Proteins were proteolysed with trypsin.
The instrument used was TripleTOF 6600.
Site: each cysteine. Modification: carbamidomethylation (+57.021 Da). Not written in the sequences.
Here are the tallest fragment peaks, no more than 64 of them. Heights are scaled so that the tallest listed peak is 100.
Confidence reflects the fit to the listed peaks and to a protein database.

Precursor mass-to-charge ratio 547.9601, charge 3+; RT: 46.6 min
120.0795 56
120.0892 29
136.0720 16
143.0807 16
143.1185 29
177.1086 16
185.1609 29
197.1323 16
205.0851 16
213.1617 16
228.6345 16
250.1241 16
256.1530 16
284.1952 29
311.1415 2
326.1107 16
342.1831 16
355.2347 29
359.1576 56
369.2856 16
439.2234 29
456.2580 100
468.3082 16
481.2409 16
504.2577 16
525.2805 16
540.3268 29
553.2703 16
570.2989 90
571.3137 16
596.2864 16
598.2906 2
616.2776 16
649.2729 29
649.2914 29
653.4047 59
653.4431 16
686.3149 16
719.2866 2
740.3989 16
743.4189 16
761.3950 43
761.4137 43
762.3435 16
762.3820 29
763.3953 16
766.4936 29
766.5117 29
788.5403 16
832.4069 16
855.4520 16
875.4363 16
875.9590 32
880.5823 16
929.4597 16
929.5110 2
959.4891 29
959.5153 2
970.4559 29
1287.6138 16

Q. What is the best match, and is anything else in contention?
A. VIAALGFDN(deam)GINPPSR
Conf.: 99%

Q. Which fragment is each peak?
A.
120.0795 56 imm(F)
120.0892 29 unassigned
136.0720 16 unassigned
143.0807 16 unassigned
143.1185 29 unassigned
177.1086 16 unassigned
185.1609 29 a2
197.1323 16 unassigned
205.0851 16 unassigned
213.1617 16 b2
228.6345 16 y4^2
250.1241 16 unassigned
256.1530 16 unassigned
284.1952 29 b3
311.1415 2 unassigned
326.1107 16 unassigned
342.1831 16 y6^2
355.2347 29 b4
359.1576 56 unassigned
369.2856 16 unassigned
439.2234 29 y4-17
456.2580 100 y4
468.3082 16 b5
481.2409 16 unassigned
504.2577 16 unassigned
525.2805 16 unassigned
540.3268 29 unassigned
553.2703 16 y5-17
570.2989 90 y5
571.3137 16 unassigned
596.2864 16 unassigned
598.2906 2 unassigned
616.2776 16 unassigned
649.2729 29 unassigned
649.2914 29 unassigned
653.4047 59 unassigned
653.4431 16 unassigned
686.3149 16 unassigned
719.2866 2 unassigned
740.3989 16 y7
743.4189 16 unassigned
761.3950 43 unassigned
761.4137 43 unassigned
762.3435 16 unassigned
762.3820 29 unassigned
763.3953 16 y15-17^2
766.4936 29 unassigned
766.5117 29 unassigned
788.5403 16 unassigned
832.4069 16 unassigned
855.4520 16 y8
875.4363 16 unassigned
875.9590 32 unassigned
880.5823 16 unassigned
929.4597 16 unassigned
929.5110 2 unassigned
959.4891 29 b10
959.5153 2 unassigned
970.4559 29 y9
1287.6138 16 y12

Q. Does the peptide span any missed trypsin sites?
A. None present.

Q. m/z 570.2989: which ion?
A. The signal at m/z 570.2989 is annotated y5: the last 5 residues (NPPSR), charge 1+.

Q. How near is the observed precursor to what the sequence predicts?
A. The theoretical value, m/z 547.9580, yields a relative error of +3.8 ppm.

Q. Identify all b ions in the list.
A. b2, b3, b4, b5 and b10.